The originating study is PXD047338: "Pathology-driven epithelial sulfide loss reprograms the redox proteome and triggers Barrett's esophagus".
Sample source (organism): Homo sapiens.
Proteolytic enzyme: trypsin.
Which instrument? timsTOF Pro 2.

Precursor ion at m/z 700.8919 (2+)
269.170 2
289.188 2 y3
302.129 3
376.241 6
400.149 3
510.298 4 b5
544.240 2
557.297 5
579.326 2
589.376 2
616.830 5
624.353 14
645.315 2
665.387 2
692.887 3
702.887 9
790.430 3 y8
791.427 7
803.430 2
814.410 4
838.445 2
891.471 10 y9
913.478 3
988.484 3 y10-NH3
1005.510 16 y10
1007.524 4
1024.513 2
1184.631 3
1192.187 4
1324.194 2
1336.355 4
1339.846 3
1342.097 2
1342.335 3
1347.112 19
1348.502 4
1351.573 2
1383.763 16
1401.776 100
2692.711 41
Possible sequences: {"GPLKNTSDVISAAK": "90%"}
PTMs: none
Formula: C60H105N17O21
Calculated monoisotopic mass: 1399.7671 Da
Matched intensity: 12%
Species: Homo sapiens
Order not shown by the fragments: G1-K4, S7-S11, A12-K14